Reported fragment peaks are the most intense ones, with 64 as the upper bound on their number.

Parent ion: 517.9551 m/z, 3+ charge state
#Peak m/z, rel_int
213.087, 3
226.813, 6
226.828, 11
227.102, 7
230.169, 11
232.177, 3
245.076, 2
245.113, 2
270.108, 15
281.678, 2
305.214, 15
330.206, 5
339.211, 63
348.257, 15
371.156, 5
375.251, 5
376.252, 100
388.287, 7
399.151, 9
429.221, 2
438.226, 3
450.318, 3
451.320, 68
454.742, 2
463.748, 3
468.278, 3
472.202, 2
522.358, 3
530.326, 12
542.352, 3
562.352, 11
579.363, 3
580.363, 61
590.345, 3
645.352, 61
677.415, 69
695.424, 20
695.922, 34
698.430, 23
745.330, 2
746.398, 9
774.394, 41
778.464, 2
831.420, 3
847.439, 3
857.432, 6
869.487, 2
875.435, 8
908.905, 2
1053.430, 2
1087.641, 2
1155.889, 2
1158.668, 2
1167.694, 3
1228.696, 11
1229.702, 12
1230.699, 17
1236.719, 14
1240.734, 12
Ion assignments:
451.32 → y1 +K(+304.21)
580.36 → y2 +E
677.42 → y3 +P
339.21 → y3 2+
778.46 → y4 +T
376.25 → b1 +(+304.21)-A
530.33 → b3 +PG
645.35 → b4 +D
774.39 → b5 +E
875.44 → b6 +T
562.35 → y2-H2O
281.68 → y2-H2O 2+
330.21 → y3-H2O 2+
857.43 → b6-H2O
348.26 → a1
746.40 → a5
227.10 → int PE
245.08 → int DE
270.11 → int PGD
399.15 → int PGDE
305.21 → cleaved tag
Candidate: (+304.21)-APGDETPEK(+304.21)
Assignment confidence: 0.99
Theoretical neutral mass: 1550.8437 Da
Error: -0.2 ppm
Matched intensity: 70%
Bond coverage: 7 of 8
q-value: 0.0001
Order not shown by the fragments: P2-G3

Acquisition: Enzyme used for proteolysis: trypsin. The experiment used Orbitrap Fusion Lumos as its mass spectrometer.